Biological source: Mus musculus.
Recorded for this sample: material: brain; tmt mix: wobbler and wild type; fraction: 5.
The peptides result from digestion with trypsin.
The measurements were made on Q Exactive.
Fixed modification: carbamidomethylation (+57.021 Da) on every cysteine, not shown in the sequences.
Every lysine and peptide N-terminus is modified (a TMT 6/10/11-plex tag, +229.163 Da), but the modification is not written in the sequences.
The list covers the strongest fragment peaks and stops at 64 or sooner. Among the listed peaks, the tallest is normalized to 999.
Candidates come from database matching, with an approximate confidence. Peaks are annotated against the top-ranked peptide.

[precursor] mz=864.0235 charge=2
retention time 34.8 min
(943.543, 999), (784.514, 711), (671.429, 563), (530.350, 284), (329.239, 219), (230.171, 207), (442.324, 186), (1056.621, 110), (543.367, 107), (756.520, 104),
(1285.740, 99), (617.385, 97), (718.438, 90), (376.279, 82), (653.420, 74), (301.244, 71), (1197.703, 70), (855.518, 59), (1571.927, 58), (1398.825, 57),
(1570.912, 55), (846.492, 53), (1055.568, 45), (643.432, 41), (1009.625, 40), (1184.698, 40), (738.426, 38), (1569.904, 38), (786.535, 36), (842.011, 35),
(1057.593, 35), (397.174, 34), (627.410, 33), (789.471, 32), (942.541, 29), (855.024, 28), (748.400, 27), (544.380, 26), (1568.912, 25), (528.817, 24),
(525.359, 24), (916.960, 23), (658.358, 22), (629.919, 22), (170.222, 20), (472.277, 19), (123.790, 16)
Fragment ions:
ion	m/z
intact tag	230.171
a1+	301.244
b1+	329.239
y1+	376.279
b2+	442.324
y8++	472.277
b3-H2O+	525.359
y9++	528.817
y3+	530.350
b3+	543.367
y4+	617.385
a4+	643.432
b4-H2O+	653.420
b4+	671.429
y5+	718.438
a5+	756.520
b5+	784.514
y6+	789.471
y7+	846.492
p-H2O++	855.024
p-NH3++	855.518
y8+	943.543
b8+	1009.625
y9+	1056.621
y10+	1184.698
b10+	1197.703
y11+	1285.740
y12+	1398.825
Likeliest peptide: VITQIPGATSPGK
Match probability: 0.99
Mods: only the fixed ones
Precursor mass error: -4.1 ppm
Intensity explained: 88%
Bonds covered: 11 of 12
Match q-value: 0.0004
Measured neutral mass: 1726.032 Da
Residues the ladder does not order: P11-G12